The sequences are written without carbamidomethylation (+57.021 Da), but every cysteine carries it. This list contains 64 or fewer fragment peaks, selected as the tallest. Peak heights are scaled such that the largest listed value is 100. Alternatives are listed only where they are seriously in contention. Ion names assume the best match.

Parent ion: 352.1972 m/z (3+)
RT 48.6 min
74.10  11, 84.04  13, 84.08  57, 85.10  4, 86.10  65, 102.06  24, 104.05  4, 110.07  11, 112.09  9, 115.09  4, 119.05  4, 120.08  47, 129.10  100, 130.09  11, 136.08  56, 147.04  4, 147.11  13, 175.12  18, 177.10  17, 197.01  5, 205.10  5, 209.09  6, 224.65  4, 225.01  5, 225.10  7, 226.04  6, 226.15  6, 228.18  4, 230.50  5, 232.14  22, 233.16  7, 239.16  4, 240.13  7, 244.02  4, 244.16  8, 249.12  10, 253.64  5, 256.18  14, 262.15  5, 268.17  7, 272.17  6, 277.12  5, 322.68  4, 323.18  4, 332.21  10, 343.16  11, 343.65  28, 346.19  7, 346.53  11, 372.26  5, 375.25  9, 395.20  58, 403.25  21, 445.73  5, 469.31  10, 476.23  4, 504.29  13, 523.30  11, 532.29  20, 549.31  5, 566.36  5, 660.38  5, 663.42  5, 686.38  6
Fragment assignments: y1 +R (175.12) | y2 +G (232.14) | y3 +Y (395.20) | y4 +K (523.30) | y4²⁺ (262.15) | b2 +RV (256.18) | b3 +F (403.25) | b4 +E (532.29) | b5 +K (660.38) | y4-NH3²⁺ (253.64) | b2-NH3²⁺ (120.08) | a2 (228.18) | a3 (375.25) | a4 (504.29) | p-H2O³⁺ (346.19) | p-NH3³⁺ (346.53) | Imm-E-H2O (84.04) | Imm-K-NH3 (84.08) | Imm-E (102.06) | Imm-R-NH3 (112.09) | Imm-Y (136.08)
Sequence: RVFEKYGR (0.99)
Chemical formula: C48H75N15O12
Precursor mass error: -2.1 ppm
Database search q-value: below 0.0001
Precursor neutral mass: 1053.570 Da
Residues the ladder does not order: R1-V2

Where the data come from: Species listed for the study: Homo sapiens and Mus musculus. Digested with trypsin. Instrument = Q Exactive.